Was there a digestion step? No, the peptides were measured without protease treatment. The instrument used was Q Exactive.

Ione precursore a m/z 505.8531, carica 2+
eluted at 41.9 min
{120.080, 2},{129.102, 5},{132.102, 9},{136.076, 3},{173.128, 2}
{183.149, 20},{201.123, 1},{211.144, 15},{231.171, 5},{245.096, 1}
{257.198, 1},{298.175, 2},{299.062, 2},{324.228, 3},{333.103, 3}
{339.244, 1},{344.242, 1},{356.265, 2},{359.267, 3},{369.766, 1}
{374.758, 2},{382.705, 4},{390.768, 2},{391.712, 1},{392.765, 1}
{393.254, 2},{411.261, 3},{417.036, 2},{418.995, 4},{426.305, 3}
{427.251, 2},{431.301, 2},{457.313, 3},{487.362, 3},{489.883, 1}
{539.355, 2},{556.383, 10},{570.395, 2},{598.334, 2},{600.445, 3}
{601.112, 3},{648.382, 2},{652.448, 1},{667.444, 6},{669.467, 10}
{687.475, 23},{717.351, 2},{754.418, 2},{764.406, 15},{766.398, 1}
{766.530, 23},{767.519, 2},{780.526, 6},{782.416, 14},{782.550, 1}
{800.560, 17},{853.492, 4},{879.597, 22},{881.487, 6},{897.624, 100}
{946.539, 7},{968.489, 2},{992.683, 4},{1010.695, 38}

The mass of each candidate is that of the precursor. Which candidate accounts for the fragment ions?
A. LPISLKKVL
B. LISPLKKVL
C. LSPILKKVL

The answer is A. Matched ions (b and y): 15 for A, 12 for B and 13 for C.

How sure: almost certain
Assigned peaks:
132.102: y1 +L
231.171: y2 +V
359.267: y3 +K
487.362: y4 +K
600.445: y5 +L
687.475: y6 +S
344.242: y6++
800.560: y7 +I
897.624: y8 +P
211.144: b2 +LP
324.228: b3 +I
411.261: b4 +S
780.526: b7 +LKK
390.768: b7++
879.597: b8 +V
669.467: y6-H2O
782.550: y7-H2O
393.254: b4-H2O
431.301: b8-H2O++
183.149: a2
1010.695: precursor
173.128: internal-IS-CO
201.123: internal-IS
257.198: internal-KK
298.175: internal-PIS
356.265: internal-KKV
457.313: internal-SLKK
539.355: internal-PISLK